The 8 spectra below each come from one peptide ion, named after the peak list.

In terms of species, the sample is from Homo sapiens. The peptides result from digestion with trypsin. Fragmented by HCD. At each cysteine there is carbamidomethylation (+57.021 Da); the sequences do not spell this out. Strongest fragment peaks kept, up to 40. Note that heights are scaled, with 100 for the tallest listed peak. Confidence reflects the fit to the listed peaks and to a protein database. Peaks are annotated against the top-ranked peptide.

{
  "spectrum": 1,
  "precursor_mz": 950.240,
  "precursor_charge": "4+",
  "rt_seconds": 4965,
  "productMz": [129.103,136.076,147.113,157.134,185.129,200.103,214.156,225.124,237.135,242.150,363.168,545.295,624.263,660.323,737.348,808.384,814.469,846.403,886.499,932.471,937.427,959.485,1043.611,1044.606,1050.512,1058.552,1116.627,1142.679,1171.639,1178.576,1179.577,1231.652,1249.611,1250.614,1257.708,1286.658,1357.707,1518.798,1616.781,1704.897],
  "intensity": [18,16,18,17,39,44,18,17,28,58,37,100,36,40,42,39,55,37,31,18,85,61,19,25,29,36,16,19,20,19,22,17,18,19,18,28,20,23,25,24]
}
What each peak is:
ion	m/z
y1	147.113
y8	814.469
y10	1043.611
y11	1142.679
y12	1257.708
b2	237.135
b5	624.263
b6	737.348
b7	808.384
b8	937.427
b9	1050.512
b10	1178.576
b11	1249.611
y1-H2O	129.103
int(QYA)	363.168
immonium Y	136.076
y10 isotope	1044.606
b10 isotope	1179.577
b11 isotope	1250.614
ID: VHEEEIAELQAQIQYAQISVEMDVTKPDLSAALK as its M+1 isotope (confidence 90%)
Elemental formula: C166H270N42O57S
Calculated mass: 3795.9241 Da
Cleavages seen: 13 of 33

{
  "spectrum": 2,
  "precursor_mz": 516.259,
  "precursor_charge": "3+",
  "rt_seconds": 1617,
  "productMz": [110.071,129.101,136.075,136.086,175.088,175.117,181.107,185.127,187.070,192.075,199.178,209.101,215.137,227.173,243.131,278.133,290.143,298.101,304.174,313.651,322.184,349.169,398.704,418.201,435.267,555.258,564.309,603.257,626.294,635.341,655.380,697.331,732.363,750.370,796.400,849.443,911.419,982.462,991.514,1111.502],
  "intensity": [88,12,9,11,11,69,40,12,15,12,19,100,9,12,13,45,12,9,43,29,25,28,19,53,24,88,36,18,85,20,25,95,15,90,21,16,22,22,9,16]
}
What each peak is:
ion	m/z
y1	175.117
y2	290.143
y3	418.201
y4	555.258
y4++	278.133
y5	626.294
y5++	313.651
y6	697.331
y6++	349.169
y7	796.400
y7++	398.704
y8	911.419
y9	982.462
y10	1111.502
b2	209.101
b3	322.184
b4	435.267
b5	564.309
b6	635.341
b7	750.370
b8	849.443
b10	991.514
b3-H2O	304.174
b7-H2O	732.363
a2	181.107
int(AL)	185.127
int(AD)	187.070
int(LL-CO)	199.178
int(LE-CO)	215.137
int(LL)	227.173
int(LE)	243.131
immonium H	110.071
ID: HALLEADVAAHQDR as its M+1 isotope (confidence 90%)
Elemental formula: C65H104N22O22
Calculated mass: 1544.7696 Da
Cleavages seen: 12 of 13

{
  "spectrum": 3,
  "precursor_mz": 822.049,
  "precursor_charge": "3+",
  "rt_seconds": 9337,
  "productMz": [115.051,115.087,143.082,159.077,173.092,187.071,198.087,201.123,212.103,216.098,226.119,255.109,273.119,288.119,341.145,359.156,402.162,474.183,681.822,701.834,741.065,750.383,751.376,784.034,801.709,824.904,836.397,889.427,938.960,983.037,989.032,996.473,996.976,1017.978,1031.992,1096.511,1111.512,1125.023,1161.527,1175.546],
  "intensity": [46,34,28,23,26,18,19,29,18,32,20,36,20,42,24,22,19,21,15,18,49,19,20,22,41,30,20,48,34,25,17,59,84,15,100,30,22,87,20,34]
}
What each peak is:
ion	m/z
y7	750.383
y13++	701.834
y14++	751.376
y15++	824.904
y16++	889.427
y17++	938.960
y18++	996.473
y19++	1031.992
y20++	1096.511
y21++	1125.023
y22++	1175.546
y22+++	784.034
b1	115.051
b2	216.098
b3	273.119
b4	402.162
b2-H2O	198.087
b3-H2O	255.109
int(AA-CO)	115.087
int(AA)	143.082
int(TG)	159.077
int(GE)	187.071
int(VT)	201.123
int(TGE)	288.119
int(TGEA)	359.156
y18++ isotope	996.976
ID: (carb)-ATGEADVEFVTHEDAVAAMSKDK (confidence 99%)
Elemental formula: C103H162N28O40S
Calculated mass: 2463.1224 Da
Cleavages seen: 11 of 22

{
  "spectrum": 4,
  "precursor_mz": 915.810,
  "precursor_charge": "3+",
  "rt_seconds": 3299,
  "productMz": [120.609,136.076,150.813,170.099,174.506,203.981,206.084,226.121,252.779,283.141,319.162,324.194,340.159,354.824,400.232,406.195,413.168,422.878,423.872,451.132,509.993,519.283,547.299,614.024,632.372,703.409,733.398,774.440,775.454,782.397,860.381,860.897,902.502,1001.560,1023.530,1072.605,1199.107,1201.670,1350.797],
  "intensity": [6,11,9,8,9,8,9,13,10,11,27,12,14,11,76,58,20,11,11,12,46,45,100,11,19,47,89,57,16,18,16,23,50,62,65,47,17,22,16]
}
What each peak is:
ion	m/z
y3	319.162
y4	406.195
y5	519.283
y6	632.372
y7	703.409
y8	774.440
y9	902.502
y10	1001.560
y11	1072.605
b3-NH3	340.159
b7-NH3	782.397
int(PDEA)	413.168
immonium Y	136.076
ID: ELNKSINPDEAVAYGAAVQAAILSGDK as its M+1 isotope (confidence 85%); alternatively other (confidence 15%)
Elemental formula: C119H194N32O42
Calculated mass: 2743.4028 Da
Cleavages seen: 9 of 26

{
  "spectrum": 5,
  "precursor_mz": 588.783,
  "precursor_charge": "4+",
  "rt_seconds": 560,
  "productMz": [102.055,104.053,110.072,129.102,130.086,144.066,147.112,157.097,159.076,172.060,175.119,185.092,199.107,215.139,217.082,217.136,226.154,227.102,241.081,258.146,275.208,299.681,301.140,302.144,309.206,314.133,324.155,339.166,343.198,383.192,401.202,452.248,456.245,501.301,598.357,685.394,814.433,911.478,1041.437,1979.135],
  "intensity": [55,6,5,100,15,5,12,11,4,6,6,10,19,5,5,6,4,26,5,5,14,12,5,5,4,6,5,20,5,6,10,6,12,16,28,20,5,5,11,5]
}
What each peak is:
ion	m/z
y1	147.112
y2	275.208
y4	501.301
y5	598.357
y5++	299.681
y6	685.394
y6++	343.198
y7	814.433
y8	911.478
y8++	456.245
b1	172.060
b3	401.202
y1-H2O	129.102
y1-NH3	130.086
b3-H2O	383.192
a1	144.066
int(PES)	314.133
int(PPE)	324.155
int(PPEK)	452.248
immonium E	102.055
ID: (ac)-EKTPSPKEEDEEPESPPEKK (confidence 90%)
Elemental formula: C100H158N24O41
Calculated mass: 2351.1016 Da
Cleavages seen: 9 of 19

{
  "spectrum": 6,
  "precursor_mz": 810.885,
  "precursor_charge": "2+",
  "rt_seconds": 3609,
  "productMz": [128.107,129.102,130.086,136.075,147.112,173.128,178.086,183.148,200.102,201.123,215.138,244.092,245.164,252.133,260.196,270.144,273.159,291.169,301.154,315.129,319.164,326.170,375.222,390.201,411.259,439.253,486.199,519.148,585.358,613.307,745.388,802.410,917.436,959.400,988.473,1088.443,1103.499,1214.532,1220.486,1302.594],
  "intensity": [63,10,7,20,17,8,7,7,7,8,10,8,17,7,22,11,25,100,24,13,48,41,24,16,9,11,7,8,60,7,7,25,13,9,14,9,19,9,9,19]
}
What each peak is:
ion	m/z
y1	147.112
y2	260.196
y3	375.222
y5	585.358
y6	745.388
y7	802.410
y8	917.436
y9	988.473
y10	1103.499
y12	1302.594
b2	319.164
b3	390.201
y1-H2O	129.102
y1-NH3	130.086
y11-NH3	1214.532
b2-H2O	301.154
a1	128.107
a2	291.169
int(AQ)	200.102
int(QD)	244.092
int(AQD)	315.129
int(PID)	326.170
int(PIDI)	439.253
int(CPID)	486.199
immonium Y	136.075
ID: (ac)-LYAQDADGCPIDIK (confidence 99%)
Elemental formula: C70H109N17O25S
Calculated mass: 1619.7501 Da
Cleavages seen: 11 of 13

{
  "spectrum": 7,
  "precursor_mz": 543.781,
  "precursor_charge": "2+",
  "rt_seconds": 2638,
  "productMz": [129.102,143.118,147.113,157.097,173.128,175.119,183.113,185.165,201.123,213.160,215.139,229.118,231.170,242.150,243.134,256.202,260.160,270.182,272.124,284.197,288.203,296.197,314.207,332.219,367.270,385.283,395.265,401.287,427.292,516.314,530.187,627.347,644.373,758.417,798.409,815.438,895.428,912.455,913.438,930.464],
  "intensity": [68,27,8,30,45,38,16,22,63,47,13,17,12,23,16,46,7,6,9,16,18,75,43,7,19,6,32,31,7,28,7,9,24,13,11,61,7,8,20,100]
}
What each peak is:
ion	m/z
y1	175.119
y2	288.203
y3	401.287
y4	516.314
y5	644.373
y6	758.417
y7	815.438
y8	930.464
b1	157.097
b2	272.124
y5-NH3	627.347
y7-NH3	798.409
y8-NH3	913.438
a1	129.102
int(DL-CO)	201.123
int(DL)	229.118
ID: (carb)-LDGNQDLIR (confidence 99%)
Elemental formula: C44H75N15O17
Calculated mass: 1085.5465 Da
Cleavages seen: 8 of 8

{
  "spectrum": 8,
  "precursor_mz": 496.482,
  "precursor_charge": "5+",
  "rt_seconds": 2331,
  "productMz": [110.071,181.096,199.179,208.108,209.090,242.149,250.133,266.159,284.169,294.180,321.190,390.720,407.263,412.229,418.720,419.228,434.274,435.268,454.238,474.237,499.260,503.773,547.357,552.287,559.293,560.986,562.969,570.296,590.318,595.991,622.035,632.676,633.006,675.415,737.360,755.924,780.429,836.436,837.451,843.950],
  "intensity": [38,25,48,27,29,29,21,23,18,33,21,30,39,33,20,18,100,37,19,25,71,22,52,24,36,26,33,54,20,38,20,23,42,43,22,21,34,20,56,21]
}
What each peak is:
ion	m/z
y2	284.169
y4	412.229
y5	499.260
y5++	250.133
y6	570.296
y8	780.429
y8++	390.720
y9	837.451
y9++	419.228
y16++	843.950
y16+++	562.969
y17+++	595.991
y2-H2O	266.159
y6-H2O	552.287
b2-H2O	208.108
b2-NH3	209.090
b3-H2O	321.190
b4-H2O	434.274
b5-H2O	547.357
b6-H2O	675.415
b13-H2O++	755.924
int(LQ)	242.149
immonium H	110.071
ID: QPLLLQVSVQREHLGPLASGAHK (confidence 90%)
Elemental formula: C110H184N34O31
Calculated mass: 2477.3867 Da
Cleavages seen: 8 of 22